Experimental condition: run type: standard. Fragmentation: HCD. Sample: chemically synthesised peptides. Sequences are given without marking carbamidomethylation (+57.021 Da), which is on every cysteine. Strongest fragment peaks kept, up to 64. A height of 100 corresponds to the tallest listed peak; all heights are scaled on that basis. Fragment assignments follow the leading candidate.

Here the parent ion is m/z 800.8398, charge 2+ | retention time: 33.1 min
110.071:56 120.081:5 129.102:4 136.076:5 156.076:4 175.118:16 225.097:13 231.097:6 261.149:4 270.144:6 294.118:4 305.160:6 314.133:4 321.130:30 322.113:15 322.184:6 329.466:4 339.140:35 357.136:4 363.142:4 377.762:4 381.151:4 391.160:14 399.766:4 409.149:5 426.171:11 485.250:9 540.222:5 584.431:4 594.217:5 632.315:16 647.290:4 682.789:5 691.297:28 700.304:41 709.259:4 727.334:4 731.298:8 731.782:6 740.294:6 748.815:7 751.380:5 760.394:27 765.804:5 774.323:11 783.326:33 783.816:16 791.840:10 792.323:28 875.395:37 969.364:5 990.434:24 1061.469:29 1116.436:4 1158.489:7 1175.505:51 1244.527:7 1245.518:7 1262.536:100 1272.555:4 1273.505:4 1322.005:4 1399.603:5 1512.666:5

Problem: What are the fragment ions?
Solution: 175.12 -> y1 +R, 322.18 -> y2 +F, 485.25 -> y3 +Y, 632.32 -> y4 +F, 875.40 -> y6 +NE, 990.43 -> y7 +D, 1061.47 -> y8 +A, 1175.51 -> y9 +N, 1262.54 -> y10 +S, 1399.60 -> y11 +H, 700.30 -> y11++, 339.14 -> b3 +SNH, 426.17 -> b4 +S, 540.22 -> b5 +N, 969.36 -> b9, 1116.44 -> b10 +F, 305.16 -> y2-NH3, 1158.49 -> y9-NH3, 1244.53 -> y10-H2O, 1245.52 -> y10-NH3, 691.30 -> y11-H2O++, 748.82 -> y12-NH3++, 321.13 -> b3-H2O, 322.11 -> b3-NH3, 409.15 -> b4-NH3, 594.22 -> b6-NH3, 709.26 -> b7-NH3, 791.84 -> precursor-H2O++, 792.32 -> precursor-NH3++, 225.10 -> internal HS, 391.16 -> internal NEF, 110.07 -> H immonium, 120.08 -> F immonium, 136.08 -> Y immonium

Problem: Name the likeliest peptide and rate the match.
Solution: SNHSNADNEFYFR
Estimated probability: 0.99

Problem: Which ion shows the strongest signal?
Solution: m/z 1262.536 = y10; the last 10 residues (SNADNEFYFR), charge 1+.

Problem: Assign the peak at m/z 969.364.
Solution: m/z 969.364 is assigned as b9, that is, the first 9 residues (SNHSNADNE), charge 1+.

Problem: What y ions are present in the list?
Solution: y1, y2, y3, y4, y6, y7, y8, y9, y10 and y11.

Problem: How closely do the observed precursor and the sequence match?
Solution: The theoretical value, m/z 800.8424, yields a relative error of -3.2 ppm.